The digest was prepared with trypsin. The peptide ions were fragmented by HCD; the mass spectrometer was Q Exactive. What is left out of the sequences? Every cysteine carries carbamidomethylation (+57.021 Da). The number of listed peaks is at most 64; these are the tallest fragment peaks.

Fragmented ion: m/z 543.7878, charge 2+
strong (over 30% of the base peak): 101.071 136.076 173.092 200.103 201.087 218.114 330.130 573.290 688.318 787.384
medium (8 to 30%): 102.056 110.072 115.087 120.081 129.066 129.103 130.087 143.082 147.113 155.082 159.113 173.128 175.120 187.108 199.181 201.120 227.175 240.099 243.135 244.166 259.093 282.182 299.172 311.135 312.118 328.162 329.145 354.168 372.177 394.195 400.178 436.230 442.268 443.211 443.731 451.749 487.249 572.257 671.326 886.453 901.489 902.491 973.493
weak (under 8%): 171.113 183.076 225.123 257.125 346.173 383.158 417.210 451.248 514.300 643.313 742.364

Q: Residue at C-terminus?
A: R, that is, arginine.

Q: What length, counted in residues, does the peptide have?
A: Residues: 9.

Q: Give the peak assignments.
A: 175.120 (y1), 436.230 (y3), 573.290 (y4), 688.318 (y5), 787.384 (y6), 394.195 (y6++), 886.453 (y7), 443.731 (y7++), 973.493 (y8), 487.249 (y8++), 201.120 (b2), 282.182 (b3-H2O), 173.128 (a2), 110.072 (immonium H), 120.081 (immonium F)

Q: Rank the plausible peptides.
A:
- LSVVDHFNR (99%)